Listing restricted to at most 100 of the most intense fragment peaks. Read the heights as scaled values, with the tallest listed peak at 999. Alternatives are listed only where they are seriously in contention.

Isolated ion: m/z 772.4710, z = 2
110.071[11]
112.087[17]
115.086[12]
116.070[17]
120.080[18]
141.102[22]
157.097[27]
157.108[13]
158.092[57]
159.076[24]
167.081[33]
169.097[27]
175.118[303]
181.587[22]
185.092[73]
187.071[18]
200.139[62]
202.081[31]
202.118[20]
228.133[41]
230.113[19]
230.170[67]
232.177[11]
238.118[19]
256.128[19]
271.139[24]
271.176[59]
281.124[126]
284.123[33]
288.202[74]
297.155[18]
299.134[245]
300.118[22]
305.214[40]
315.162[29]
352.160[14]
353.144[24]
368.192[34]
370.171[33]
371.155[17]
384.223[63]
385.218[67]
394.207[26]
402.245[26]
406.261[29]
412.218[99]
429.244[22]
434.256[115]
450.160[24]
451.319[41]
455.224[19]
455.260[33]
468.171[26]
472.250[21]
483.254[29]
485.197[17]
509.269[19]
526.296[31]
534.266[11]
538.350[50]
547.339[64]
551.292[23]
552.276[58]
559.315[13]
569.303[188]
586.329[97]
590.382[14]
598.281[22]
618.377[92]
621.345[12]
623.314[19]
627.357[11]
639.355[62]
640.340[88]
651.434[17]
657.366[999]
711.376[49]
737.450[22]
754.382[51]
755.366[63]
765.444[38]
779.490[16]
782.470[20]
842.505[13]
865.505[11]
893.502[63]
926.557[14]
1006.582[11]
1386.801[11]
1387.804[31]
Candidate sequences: {"[TMTpro]-ELAFQISK[TMTpro]": "possible, 55%", "[TMTpro]-ELAFQLSK[TMTpro]": "unlikely, 35%"}
I/L variants: identical fragment masses.
Measured neutral mass: 1542.927 Da
Ion assignments, taking the likeliest candidate: y(1)+ = 451.319; y(2)+ = 538.350; y(3)+ = 651.434; y(4)+ = 779.490; y(5)+ = 926.557; b(1)+ = 434.256; b(2)+ = 547.339; b(3)+ = 618.377; b(4)+ = 765.444; b(5)+ = 893.502; b(6)+ = 1006.582; a(1)+ = 406.261; a(3)+ = 590.382; a(4)+ = 737.450; a(5)+ = 865.505; immonium F = 120.080; intact tag = 305.214

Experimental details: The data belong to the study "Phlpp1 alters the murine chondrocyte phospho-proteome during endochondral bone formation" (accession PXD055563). The sample material stems from Mus musculus. Experimental condition: material: chondrocytes; extract: total protein (unenriched); fraction: 11. The digesting enzyme was trypsin. MS used: Orbitrap Fusion Lumos.